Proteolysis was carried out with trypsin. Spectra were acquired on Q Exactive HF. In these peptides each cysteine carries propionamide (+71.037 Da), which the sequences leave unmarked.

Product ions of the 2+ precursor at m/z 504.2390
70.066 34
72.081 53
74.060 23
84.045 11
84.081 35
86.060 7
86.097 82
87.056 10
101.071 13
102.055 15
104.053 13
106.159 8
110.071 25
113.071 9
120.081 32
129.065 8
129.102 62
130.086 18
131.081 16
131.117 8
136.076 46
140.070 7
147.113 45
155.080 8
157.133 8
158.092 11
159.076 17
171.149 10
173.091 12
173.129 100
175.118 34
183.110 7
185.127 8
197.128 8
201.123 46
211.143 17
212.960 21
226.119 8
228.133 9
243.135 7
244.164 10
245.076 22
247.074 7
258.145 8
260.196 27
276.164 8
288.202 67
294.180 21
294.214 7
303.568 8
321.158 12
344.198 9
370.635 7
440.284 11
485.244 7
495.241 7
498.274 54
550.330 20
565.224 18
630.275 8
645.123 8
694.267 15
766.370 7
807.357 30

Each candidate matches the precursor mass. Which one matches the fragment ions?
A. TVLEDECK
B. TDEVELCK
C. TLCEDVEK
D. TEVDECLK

Candidate A, TVLEDECK. b and y ions matched: 6 for A, 2 for B, 1 for C and 2 for D.

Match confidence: near certain
Labelled peaks: 72.081: Imm-V; 74.060: a1; 84.045: Imm-E-H2O; 84.081: Imm-K-NH3; 86.097: Imm-L/I; 102.055: Imm-E; 129.102: y1-H2O; 130.086: y1-NH3; 147.113: y1; 173.129: a2; 183.110: b2-H2O; 201.123: b2; 321.158: y2; 565.224: y4; 694.267: y5; 807.357: y6